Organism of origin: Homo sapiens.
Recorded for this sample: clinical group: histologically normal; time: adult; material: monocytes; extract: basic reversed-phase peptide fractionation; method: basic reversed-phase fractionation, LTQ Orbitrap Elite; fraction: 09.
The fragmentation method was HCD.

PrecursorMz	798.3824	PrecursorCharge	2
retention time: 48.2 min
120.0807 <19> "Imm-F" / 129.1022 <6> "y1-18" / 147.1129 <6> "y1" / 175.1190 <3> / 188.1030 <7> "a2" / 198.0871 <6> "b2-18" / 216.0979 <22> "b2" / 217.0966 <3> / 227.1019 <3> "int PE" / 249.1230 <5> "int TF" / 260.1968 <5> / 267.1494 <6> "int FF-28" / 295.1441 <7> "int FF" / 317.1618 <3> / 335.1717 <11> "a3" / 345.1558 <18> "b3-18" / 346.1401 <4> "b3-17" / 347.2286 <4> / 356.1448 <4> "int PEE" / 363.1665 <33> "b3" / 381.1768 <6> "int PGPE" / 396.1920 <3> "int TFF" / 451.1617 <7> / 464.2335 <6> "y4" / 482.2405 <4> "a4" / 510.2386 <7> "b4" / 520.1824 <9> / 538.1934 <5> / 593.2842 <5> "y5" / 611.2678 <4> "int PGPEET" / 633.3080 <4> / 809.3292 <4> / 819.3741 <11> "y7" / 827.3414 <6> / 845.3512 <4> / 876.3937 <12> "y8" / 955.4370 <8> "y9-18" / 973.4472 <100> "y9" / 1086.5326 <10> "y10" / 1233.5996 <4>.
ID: NTFFIPGPEETSEK, 0.99
Precursor mass error: -0.8 ppm; Intensity explained: 84%; Bonds covered: 9 of 13; From protein: Phosphatidylinositol 3,4,5-trisphosphate 3-phosphatase and dual-specificity protein phosphatase PTEN (PTEN, P60484); Location: 276-289; Species: Homo sapiens; Observed mass: 1594.750 Da; Stretches of unproven order: N1-T2, P8-E9, T11-E13